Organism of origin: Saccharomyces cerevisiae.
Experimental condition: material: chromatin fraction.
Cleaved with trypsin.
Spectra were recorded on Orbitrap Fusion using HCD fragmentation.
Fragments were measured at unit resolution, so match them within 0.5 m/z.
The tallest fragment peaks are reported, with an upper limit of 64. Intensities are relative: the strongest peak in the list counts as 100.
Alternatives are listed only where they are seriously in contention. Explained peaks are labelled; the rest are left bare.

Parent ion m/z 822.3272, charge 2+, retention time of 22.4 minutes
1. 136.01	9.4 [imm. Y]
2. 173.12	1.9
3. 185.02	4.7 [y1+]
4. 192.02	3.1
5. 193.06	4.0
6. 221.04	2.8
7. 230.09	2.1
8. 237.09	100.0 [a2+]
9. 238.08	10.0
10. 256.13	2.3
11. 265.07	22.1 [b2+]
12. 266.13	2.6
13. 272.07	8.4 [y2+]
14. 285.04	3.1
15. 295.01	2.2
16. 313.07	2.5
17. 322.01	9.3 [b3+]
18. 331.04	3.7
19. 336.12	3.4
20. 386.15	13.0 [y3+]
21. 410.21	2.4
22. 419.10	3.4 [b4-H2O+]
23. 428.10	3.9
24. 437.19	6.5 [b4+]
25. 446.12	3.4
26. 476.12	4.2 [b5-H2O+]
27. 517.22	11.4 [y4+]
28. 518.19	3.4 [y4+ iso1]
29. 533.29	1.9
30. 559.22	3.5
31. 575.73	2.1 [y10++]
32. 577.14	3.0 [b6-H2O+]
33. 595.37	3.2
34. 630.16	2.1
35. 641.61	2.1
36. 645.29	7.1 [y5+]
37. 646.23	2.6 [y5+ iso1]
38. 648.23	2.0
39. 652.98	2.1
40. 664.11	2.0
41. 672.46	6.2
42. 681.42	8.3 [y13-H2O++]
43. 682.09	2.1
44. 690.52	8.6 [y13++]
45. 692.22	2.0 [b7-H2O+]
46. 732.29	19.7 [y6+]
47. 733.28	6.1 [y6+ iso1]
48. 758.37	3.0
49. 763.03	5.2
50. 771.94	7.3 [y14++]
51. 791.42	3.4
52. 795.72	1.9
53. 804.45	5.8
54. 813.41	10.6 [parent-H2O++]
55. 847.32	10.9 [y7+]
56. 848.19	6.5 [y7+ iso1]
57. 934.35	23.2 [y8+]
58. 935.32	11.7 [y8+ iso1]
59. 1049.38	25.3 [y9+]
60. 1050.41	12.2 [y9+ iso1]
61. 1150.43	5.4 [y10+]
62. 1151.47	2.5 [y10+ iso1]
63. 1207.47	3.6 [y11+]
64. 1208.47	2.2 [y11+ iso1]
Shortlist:
#1 TYGDGTDSDSQMNSR(+10) (99%)
Mods: a heavy SILAC label on R15
Chemical formula: C56[13C]6H96N16[15N]4O30S
Calculated mass: 1642.6405 Da
Error: -0.4 ppm
Bonds covered: 14 of 14
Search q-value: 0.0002
Taxon: Saccharomyces cerevisiae